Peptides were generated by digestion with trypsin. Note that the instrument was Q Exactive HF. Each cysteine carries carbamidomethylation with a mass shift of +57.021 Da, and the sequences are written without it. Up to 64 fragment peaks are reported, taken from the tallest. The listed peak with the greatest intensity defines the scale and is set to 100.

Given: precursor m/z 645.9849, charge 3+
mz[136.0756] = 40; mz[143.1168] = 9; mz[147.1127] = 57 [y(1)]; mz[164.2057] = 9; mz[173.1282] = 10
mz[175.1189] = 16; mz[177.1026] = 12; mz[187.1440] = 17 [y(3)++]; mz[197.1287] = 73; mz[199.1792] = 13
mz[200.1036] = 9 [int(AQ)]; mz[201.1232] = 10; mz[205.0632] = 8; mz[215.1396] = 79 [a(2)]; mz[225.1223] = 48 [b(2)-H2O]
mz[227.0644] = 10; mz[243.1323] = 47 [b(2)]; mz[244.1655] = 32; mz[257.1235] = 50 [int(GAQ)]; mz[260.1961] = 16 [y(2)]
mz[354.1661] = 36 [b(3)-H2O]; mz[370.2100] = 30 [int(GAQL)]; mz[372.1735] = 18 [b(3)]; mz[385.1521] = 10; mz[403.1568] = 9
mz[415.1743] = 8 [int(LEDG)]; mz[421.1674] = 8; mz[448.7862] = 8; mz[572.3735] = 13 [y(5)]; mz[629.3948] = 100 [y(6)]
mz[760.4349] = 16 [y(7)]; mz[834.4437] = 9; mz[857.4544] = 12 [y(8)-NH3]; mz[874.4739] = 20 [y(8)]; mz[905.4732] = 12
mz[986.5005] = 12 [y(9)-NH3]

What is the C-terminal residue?
The residue is lysine (K).

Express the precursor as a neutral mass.
The neutral mass is 1934.933 Da, from (m/z − 1.00728) × 3.

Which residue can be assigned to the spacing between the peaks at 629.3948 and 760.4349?
The observed gap, 131.0401, agrees with the residue mass of methionine (M), 131.0405.

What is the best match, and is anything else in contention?
EIELEDGFENMGAQLIK
P(correct): 99%